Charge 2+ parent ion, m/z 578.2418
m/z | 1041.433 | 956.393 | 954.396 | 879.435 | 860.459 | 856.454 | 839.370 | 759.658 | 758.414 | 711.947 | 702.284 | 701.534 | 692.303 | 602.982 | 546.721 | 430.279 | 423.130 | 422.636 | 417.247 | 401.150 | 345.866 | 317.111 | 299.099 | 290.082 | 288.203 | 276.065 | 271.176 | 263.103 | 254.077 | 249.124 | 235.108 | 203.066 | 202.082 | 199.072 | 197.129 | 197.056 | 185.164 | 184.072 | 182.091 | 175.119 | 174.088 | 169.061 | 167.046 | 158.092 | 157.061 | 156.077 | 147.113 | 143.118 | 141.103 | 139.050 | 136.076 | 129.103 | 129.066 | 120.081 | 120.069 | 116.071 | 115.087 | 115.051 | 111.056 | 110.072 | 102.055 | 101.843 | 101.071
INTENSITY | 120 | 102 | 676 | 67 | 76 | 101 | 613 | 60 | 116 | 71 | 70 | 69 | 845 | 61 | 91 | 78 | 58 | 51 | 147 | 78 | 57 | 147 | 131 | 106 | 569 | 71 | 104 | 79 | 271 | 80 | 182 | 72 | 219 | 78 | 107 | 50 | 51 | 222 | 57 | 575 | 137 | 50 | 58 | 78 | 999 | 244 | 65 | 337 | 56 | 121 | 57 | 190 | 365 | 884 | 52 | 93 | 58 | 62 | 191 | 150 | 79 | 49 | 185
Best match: [+57.0215]-GSDFDC[+57.0215]ELR
Conf.: good
Precursor mass error: +2.4 ppm
Share of listed intensity explained: 54%
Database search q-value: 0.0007
Species: Homo sapiens
Fragment annotation: 102.055 = immonium E, 115.051 = b1, 120.081 = immonium F, 158.092 = y1-NH3, 174.088 = a2, 175.119 = y1, 184.072 = b2-H2O, 202.082 = b2, 203.066 = int SD, 235.108 = int DF-CO, 263.103 = int DF, 271.176 = y2-NH3, 276.065 = int DC[+57.0215], 288.203 = y2, 290.082 = int C[+57.0215]E, 299.099 = b3-H2O, 317.111 = b3, 417.247 = y3, 692.303 = y5, 839.370 = y6, 954.396 = y7, 1041.433 = y8

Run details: The study covers Escherichia coli and Homo sapiens. Sample conditions: strain: HEK-293; material: cells; method: Q Exactive, data-dependent HCD, unlabeled. Proteins were subjected to digestion with trypsin. How were the ions fragmented? By HCD.